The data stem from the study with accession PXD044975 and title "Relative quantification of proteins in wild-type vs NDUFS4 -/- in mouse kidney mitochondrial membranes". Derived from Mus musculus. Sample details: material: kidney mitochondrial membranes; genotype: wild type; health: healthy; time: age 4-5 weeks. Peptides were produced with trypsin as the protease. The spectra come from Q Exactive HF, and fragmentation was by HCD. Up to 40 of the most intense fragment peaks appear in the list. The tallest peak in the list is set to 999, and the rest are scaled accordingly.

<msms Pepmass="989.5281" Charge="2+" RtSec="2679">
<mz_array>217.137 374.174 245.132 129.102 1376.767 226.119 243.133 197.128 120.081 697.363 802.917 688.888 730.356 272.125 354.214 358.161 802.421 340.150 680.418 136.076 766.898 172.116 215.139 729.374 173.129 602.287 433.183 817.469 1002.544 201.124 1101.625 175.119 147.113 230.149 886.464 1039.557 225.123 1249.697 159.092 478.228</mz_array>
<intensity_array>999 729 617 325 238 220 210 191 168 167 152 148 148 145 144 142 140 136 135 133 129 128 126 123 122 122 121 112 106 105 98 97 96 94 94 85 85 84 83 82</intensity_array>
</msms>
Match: MLEIDPQKVNIHGGAVSLG (confidence 0.80) or other (confidence 0.20)
Assignments: int. SL-CO 173.13 | int. SL 201.12 | int. LE-CO 215.14 | a2 217.14 | int. LE-H2O 225.12 | int. PQ 226.12 | int. LE 243.13 | b2 245.13 | int. EID-H2O 340.15 | int. PQK 354.21 | int. EID 358.16 | b3 374.17 | b5 602.29 | y14(2+) 688.89 | y8 697.36 | b14(2+) 766.90 | b15(2+) 802.42 | b15(2+) 13C 802.92 | b17-H2O(2+) 886.46 | y14 1376.77